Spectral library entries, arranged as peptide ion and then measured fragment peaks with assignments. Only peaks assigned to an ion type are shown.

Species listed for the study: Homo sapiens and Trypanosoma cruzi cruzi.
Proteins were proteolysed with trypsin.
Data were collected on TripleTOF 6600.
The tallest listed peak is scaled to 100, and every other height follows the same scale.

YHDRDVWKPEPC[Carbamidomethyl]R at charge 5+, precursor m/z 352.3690
110.073 26 imm H
136.074 37 imm Y
159.092 63 imm W
175.119 37 y1
335.145 100 y2
432.198 27 y3
524.219 21 HDRD internal
543.236 26 y4-H2O
687.290 16 b5
758.359 11 a6
786.349 16 b6
972.430 11 b7
1083.486 5 b8-NH3
Estimated probability: 0.99

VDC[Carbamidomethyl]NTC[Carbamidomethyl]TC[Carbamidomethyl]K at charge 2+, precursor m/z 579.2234
133.044 21 imm C(cam)
147.113 9 y1
187.108 17 a2
215.102 35 b2
275.081 12 C[Carbamidomethyl]N internal
276.066 7 DC[Carbamidomethyl] internal
307.146 17 y2
375.133 13 b3
376.129 2 C[Carbamidomethyl]NT internal
408.191 21 y3
463.168 6 y7-H2O++
529.693 10 y8++
568.222 24 y4
590.234 4 b5
651.255 3 y5-H2O
669.268 40 y5
765.310 5 y6-H2O
766.275 7 y6-NH3
783.310 77 y6
926.321 14 y7-NH3
943.343 100 y7
1040.359 14 y8-H2O
1041.340 8 y8-NH3
1058.371 86 y8
Estimated probability: 0.99